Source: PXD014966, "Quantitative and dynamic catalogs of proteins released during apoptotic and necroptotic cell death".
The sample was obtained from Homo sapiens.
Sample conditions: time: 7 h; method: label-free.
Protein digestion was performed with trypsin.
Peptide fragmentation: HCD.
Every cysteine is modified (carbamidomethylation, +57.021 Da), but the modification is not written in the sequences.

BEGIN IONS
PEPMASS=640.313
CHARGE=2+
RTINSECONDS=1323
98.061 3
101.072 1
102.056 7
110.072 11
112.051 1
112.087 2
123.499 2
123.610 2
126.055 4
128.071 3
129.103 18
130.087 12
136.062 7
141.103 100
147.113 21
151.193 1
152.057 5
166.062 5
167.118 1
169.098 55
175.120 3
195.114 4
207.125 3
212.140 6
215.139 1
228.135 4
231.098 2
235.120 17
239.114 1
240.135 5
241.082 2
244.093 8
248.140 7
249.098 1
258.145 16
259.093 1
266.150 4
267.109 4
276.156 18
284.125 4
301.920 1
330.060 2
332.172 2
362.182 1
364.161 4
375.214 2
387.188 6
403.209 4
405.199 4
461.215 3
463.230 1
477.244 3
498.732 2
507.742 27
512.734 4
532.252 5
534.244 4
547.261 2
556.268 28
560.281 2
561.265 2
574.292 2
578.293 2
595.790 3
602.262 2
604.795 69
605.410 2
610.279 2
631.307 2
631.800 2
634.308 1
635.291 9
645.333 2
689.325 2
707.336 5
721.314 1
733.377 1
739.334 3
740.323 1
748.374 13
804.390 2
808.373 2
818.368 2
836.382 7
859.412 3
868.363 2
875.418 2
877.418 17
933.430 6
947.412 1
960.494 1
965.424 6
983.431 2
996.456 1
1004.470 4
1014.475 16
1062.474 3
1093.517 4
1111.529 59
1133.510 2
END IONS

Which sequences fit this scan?
APPHELTEEEK
Confidence: 99%

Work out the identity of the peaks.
{"Imm-E": 102.056, "Imm-H": 110.072, "y1-H2O": 129.103, "y1-NH3": 130.087, "a2": 141.103, "y1": 147.113, "int(PP-CO)": 167.118, "b2": 169.098, "int(PP)": 195.114, "int(PH-CO)": 207.125, "int(LT)": 215.139, "int(TE)": 231.098, "int(PH)": 235.120, "int(HE-CO)": 239.114, "int(EE-H2O)": 241.082, "b3-H2O": 248.140, "int(HE-H2O)": 249.098, "y2-H2O": 258.145, "int(EE)": 259.093, "b3": 266.150, "int(HE)": 267.109, "y2": 276.156, "int(PPH)": 332.172, "int(PHE)": 364.161, "a4": 375.214, "y3-H2O": 387.188, "b4": 403.209, "y3": 405.199, "int(PPHE)": 461.215, "int(PHEL)": 477.244, "y8-H2O^2+": 498.732, "y8^2+": 507.742, "b5": 532.252, "y4": 534.244, "y9-H2O^2+": 547.261, "y9^2+": 556.268, "int(PHELT)": 578.293, "y10-H2O^2+": 595.790, "y10^2+": 604.795, "parent-H2O^2+": 631.307, "parent-NH3^2+": 631.800, "y5": 635.291, "b6": 645.333, "int(PHELTE)": 707.336, "y6": 748.374, "y7-H2O": 859.412, "y7": 877.418, "b9": 1004.470, "y8": 1014.475, "y9-H2O": 1093.517, "y9": 1111.529, "b10": 1133.510}

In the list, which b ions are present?
b2, b3, b4, b5, b6, b9 and b10.

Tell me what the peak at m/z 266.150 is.
The signal at m/z 266.150 is annotated b3: the first 3 residues (APP), charge 1+.